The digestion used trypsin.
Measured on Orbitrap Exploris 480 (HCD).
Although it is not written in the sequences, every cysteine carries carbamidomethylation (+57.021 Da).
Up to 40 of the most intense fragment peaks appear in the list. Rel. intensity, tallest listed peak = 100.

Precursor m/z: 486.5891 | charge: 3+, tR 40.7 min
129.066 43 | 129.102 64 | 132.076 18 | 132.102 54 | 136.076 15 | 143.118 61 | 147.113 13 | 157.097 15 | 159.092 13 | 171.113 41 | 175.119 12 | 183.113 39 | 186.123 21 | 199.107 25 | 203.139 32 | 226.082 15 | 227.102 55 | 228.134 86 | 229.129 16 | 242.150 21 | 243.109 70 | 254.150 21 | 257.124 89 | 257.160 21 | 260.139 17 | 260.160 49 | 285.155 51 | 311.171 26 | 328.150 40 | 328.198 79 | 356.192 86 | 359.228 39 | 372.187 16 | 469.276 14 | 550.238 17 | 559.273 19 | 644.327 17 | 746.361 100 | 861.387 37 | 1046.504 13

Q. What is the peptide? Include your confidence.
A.
1. VAGLAGKDPVQCSR - confident

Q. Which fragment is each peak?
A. y6 (746.361), b3 (228.134), a2 (143.118), b2 (171.113), y7 (861.387), internal AGL (242.150), internal AGK (257.160), y10++ (559.273), y12++ (644.327), y4 (550.238), internal AGKD (372.187), b6 (469.276), y9 (1046.504), y1 (175.119)

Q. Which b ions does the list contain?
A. b2, b3 and b6.